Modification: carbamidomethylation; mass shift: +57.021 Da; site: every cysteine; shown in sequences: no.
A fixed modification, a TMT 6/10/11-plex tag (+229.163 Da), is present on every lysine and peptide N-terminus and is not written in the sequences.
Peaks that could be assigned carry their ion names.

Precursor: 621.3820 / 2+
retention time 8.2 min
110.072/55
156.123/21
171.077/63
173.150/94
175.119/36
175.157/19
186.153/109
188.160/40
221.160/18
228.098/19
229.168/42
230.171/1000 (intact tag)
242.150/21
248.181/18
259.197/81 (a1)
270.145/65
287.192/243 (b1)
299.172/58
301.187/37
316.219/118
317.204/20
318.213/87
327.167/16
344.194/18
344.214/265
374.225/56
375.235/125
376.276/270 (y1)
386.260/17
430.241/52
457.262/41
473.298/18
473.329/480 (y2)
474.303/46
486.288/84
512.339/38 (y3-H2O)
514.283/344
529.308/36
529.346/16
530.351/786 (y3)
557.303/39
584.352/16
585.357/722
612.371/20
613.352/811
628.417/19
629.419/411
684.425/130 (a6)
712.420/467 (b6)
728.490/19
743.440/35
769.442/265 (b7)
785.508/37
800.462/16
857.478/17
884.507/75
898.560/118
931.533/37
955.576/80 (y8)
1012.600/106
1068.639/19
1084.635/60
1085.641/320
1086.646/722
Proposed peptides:
  GISGPAGPK - 95%
Modifications: only the fixed ones
Monoisotopic mass: 1240.7545 Da
Matched intensity: 40%
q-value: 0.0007
Source protein: Collagen alpha-2(V) chain (col5a2b, E7FE47)
Protein's organism: Danio rerio

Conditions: The biological material was derived from Danio rerio. Experimental condition: material: testis; time: 21 days exposure. The proteins had been digested by trypsin. Instrument: Q Exactive.